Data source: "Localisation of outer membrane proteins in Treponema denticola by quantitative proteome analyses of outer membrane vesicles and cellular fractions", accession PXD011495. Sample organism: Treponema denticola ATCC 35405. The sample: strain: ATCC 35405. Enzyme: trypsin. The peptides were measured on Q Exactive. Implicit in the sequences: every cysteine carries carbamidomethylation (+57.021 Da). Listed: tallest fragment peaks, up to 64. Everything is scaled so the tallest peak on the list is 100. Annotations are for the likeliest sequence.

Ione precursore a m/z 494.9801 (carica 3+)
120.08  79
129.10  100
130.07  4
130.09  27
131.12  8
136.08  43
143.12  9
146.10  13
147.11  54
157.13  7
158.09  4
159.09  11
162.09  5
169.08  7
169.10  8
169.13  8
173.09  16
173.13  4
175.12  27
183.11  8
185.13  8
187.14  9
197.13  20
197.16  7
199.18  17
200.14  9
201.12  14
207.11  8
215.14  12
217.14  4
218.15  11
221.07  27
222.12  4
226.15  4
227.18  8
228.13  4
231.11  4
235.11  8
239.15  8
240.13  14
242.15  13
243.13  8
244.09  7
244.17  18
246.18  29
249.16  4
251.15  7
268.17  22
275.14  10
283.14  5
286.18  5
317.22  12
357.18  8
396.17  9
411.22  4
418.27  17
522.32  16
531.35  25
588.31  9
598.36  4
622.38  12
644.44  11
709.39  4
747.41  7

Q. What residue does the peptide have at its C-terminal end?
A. K = lysine.

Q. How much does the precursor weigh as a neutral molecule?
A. M = (m/z − 1.00728) × 3 = 1481.918 Da.

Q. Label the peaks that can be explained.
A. 147.11 = y1+ +K | 246.18 = y2+ +V | 317.22 = y3+ +A | 418.27 = y4+ +T | 531.35 = y5+ +I | 644.44 = y6+ +I | 242.15 = b2+ +IQ | 129.10 = y1-H2O+ | 130.09 = y1-NH3+ | 201.12 = y4-NH3++ | 709.39 = b6-NH3+ | 268.17 = ITA-H2O internal | 286.18 = ITA internal | 357.18 = IEN internal

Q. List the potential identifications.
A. IQKIENLIITAVK (secure)

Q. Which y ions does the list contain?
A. y1, y2, y3, y4, y5 and y6.

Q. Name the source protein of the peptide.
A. SnoaL-like domain-containing protein (TDE_1368, Q73MY8), residues 62 to 74.